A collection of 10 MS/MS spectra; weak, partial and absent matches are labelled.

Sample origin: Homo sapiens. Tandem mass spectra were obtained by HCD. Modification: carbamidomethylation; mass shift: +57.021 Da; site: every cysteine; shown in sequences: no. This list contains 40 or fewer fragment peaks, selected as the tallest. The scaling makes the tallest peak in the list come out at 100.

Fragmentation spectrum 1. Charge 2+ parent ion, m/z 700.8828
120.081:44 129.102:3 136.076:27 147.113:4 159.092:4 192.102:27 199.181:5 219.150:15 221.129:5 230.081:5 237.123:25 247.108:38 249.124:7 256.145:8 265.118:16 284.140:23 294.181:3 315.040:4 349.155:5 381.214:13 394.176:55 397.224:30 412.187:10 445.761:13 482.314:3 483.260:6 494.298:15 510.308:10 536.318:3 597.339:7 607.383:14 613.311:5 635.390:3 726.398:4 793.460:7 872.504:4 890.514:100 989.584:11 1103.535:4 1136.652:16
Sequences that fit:
- YTFVPWLLSFK: almost certain
Modifications: none; Theoretical neutral mass: 1399.7540 Da; Bond coverage: 9 of 10
Fragment assignments:
Imm-F	120.08
y1-H2O	129.10
Imm-Y	136.08
y1	147.11
Imm-W	159.09
int(TF-CO)	221.13
a2	237.12
b2-H2O	247.11
int(TF)	249.12
int(PW-CO)	256.15
b2	265.12
int(PW)	284.14
y2	294.18
y3	381.21
b3-H2O	394.18
int(PWL)	397.22
b3	412.19
y7^2	445.76
y4	494.30
int(PWLL)	510.31
int(PWLLS)	597.34
y5	607.38
y6	793.46
y7-H2O	872.50
y7	890.51
y8	989.58
y9	1136.65

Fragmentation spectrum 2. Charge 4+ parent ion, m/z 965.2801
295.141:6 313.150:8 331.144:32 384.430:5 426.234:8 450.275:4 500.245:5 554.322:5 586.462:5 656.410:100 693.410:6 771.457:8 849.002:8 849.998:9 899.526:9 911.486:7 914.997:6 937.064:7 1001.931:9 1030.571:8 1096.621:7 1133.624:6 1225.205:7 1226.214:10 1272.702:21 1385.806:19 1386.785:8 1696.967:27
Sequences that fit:
- GCILEGPEPSQLKPLVIQAMPTLIELMKDPSVVVR: about even
Fragment assignments:
int(PSQ-H2O)	295.14
int(PSQ)	313.15
b3	331.14
int(PSQL)	426.23
y8^2	450.28
int(PTLIE)	554.32
y6	656.41
y15^2	849.00
y8	899.53
y9	1030.57
y22^2	1225.21
y11	1272.70
y12	1385.81
y15	1696.97

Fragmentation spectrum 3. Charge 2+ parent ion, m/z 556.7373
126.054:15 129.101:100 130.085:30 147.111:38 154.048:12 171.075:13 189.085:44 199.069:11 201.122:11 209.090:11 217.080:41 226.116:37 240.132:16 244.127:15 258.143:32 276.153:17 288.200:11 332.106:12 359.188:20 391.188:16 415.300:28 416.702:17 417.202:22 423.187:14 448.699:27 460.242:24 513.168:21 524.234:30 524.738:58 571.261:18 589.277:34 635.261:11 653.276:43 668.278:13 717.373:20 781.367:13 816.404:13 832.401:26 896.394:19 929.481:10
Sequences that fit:
- SEDKETM(+15.99)EK: almost certain
Modifications: oxidation on M7; Theoretical neutral mass: 1111.4703 Da; Bond coverage: 7 of 8
Fragment assignments:
y1-H2O	129.10
y1-NH3	130.09
y1	147.11
a2	189.09
b2-H2O	199.07
b2	217.08
int(DK)	244.13
y2-H2O	258.14
y2	276.15
b3	332.11
y3-CH4SO	359.19
y6^2	391.19
y7-CH4SO^2	416.70
y3	423.19
y7^2	448.70
y4	524.23
precursor-CH4SO^2	524.74
y5-CH4SO	589.28
y5-H2O	635.26
y5	653.28
y6-CH4SO	717.37
y6	781.37
y7-CH4SO	832.40
y7	896.39

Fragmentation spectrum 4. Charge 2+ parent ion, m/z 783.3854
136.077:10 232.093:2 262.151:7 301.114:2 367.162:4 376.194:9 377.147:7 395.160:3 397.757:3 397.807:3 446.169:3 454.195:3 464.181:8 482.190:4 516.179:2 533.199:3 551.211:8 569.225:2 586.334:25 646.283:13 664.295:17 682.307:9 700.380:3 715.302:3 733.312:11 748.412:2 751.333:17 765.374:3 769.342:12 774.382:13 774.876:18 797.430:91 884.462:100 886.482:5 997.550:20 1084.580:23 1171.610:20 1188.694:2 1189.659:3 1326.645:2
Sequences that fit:
- SGSYSSLSPNPLNSR: almost certain
Modifications: none; Theoretical neutral mass: 1564.7481 Da; Bond coverage: 10 of 14
Fragment assignments:
Imm-Y	136.08
b3	232.09
y2	262.15
a4	367.16
y3	376.19
b4-H2O	377.15
b4	395.16
a5	454.20
b5-H2O	464.18
b5	482.19
b6-H2O	551.21
b6	569.23
y5	586.33
b7-H2O	664.30
b7	682.31
y6	700.38
b8-H2O	751.33
b8	769.34
precursor-H2O^2	774.38
precursor-NH3^2	774.88
y7	797.43
y8	884.46
y9	997.55
y10	1084.58
y11	1171.61

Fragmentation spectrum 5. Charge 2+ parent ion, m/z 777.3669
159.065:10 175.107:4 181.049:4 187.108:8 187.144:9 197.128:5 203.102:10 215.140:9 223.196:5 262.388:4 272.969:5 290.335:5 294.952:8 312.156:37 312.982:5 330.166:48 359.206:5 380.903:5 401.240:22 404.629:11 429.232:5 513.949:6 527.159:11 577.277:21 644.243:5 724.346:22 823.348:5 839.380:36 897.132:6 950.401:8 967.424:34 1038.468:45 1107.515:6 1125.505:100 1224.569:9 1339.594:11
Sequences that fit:
- LTDVSAQDFSMRPS: almost certain
Modifications: none; Theoretical neutral mass: 1552.7192 Da; Bond coverage: 10 of 13
Fragment assignments:
int(VS)	187.11
a2	187.14
b2-H2O	197.13
y2	203.10
b2	215.14
b3-H2O	312.16
b3	330.17
y3	359.21
a4	401.24
b4	429.23
y5	577.28
y6	724.35
y7	839.38
y8-NH3	950.40
y8	967.42
y9	1038.47
y10	1125.51
y11	1224.57
y12	1339.59

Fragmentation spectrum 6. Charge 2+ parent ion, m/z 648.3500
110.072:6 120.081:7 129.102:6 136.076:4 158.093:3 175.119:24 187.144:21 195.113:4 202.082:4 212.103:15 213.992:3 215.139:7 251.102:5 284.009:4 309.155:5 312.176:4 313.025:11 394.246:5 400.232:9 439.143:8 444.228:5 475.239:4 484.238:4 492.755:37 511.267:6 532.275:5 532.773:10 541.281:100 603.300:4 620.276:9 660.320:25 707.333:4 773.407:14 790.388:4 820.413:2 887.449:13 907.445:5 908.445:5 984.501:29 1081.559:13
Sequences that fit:
- TLPPNLGQYHR: highly likely
Modifications: none; Theoretical neutral mass: 1294.6782 Da; Bond coverage: 9 of 10
Fragment assignments:
Imm-H	110.07
Imm-Y	136.08
y1-NH3	158.09
y1	175.12
a2	187.14
int(PP)	195.11
int(PN)	212.10
b2	215.14
int(PPN)	309.16
y2	312.18
y7^2	444.23
y3	475.24
y8-NH3^2	484.24
y8^2	492.76
y9-NH3^2	532.77
y9^2	541.28
y4	603.30
y5	660.32
y6	773.41
y7	887.45
y9	1081.56

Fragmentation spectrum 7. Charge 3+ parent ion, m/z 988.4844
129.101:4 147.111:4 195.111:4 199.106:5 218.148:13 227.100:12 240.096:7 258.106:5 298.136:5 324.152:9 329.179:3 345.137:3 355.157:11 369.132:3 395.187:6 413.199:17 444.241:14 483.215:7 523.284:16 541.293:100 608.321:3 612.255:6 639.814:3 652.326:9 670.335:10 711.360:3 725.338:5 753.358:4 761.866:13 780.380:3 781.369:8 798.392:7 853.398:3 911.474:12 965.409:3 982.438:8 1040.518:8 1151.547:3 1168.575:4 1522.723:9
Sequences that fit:
- GLSEQLTSGPGLLGMPEQQELQEPPEAK: highly likely
Modifications: none; Theoretical neutral mass: 2962.4594 Da; Bond coverage: 10 of 27
Fragment assignments:
y1-H2O	129.10
y1	147.11
int(PP)	195.11
int(PE-CO)	199.11
y2	218.15
int(PE)	227.10
int(EQ-H2O)	240.10
int(EQ)	258.11
int(PEA)	298.14
int(EPP)	324.15
y3-H2O	329.18
int(SEQ)	345.14
int(PEQ)	355.16
int(PPEA)	395.19
y4	444.24
int(PEQQ)	483.22
y5-H2O	523.28
y5	541.29
int(PEQQE)	612.26
y11-H2O^2	639.81
y6-H2O	652.33
y6	670.34
b7-H2O	711.36
int(PEQQEL)	725.34
y13-NH3^2	753.36
y13^2	761.87
y7-H2O	780.38
y7-NH3	781.37
y7	798.39
y8	911.47
y9	1040.52
y10-NH3	1151.55
y10	1168.58
y13	1522.72

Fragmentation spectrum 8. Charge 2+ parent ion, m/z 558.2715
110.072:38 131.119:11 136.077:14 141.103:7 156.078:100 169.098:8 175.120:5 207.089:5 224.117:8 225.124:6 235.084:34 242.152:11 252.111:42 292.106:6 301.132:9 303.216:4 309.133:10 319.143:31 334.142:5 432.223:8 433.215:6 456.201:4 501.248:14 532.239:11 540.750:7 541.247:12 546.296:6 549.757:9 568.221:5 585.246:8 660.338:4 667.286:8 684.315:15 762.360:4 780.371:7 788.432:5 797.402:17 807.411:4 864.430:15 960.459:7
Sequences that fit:
- NHGFEVLYH: almost certain
Modifications: none; Theoretical neutral mass: 1114.5196 Da; Bond coverage: 8 of 8
Fragment assignments:
Imm-H	110.07
Imm-Y	136.08
y1	156.08
a2	224.12
b2-NH3	235.08
b2	252.11
b3-NH3	292.11
y2-H2O	301.13
b3	309.13
y2	319.14
int(GFE)	334.14
y3	432.22
b4	456.20
y8^2	501.25
precursor-NH3^2	549.76
b5-NH3	568.22
b5	585.25
y5	660.34
b6-NH3	667.29
b6	684.32
b7-NH3	780.37
b7	797.40
y6	807.41
y7	864.43
b8	960.46

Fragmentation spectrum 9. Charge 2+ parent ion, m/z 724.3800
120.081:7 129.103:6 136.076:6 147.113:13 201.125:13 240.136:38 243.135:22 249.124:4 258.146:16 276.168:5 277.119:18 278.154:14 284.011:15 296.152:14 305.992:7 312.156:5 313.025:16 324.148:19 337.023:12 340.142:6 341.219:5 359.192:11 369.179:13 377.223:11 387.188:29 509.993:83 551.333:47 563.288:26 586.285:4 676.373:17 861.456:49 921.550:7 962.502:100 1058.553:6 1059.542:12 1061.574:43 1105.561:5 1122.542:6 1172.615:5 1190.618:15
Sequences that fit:
- GSLEVTGQLGEVMK: almost certain
Modifications: none; Theoretical neutral mass: 1446.7388 Da; Bond coverage: 9 of 13
Fragment assignments:
y1-H2O	129.10
y1	147.11
int(SL)	201.13
b3-H2O	240.14
int(LE)	243.14
b3	258.15
y2	278.15
a4	359.19
b4-H2O	369.18
y3	377.22
b4	387.19
y5	563.29
y6	676.37
y8	861.46
y9	962.50
y10	1061.57
y11-H2O	1172.62
y11	1190.62

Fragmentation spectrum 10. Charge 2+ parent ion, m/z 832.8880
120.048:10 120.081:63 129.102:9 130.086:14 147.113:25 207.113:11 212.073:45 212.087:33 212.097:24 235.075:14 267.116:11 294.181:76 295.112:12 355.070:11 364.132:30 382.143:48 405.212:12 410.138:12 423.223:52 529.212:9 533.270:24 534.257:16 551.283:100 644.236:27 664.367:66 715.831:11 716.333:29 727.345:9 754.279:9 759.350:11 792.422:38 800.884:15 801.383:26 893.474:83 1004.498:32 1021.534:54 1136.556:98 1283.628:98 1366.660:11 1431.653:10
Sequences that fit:
- FSM(+15.99)FDQTQIQEFK: almost certain
Modifications: oxidation on M3; Theoretical neutral mass: 1663.7552 Da; Bond coverage: 12 of 12
Fragment assignments:
Imm-F	120.08
y1-H2O	129.10
y1-NH3	130.09
y1	147.11
a2	207.11
int(SM(+15.99))	235.08
int(M(+15.99)F-CO)	267.12
y2	294.18
int(M(+15.99)F)	295.11
b3-H2O	364.13
b3	382.14
y3-H2O	405.21
int(M(+15.99)FD)	410.14
y3	423.22
b4	529.21
y4-H2O	533.27
y4-NH3	534.26
y4	551.28
b5	644.24
y5	664.37
y11^2	715.83
b6-H2O	754.28
y12^2	759.35
y6	792.42
precursor-CH4SO^2	800.88
precursor-CH4SO^2+i	801.38
y7	893.47
y8-NH3	1004.50
y8	1021.53
y9	1136.56
y10	1283.63
y11-CH4SO	1366.66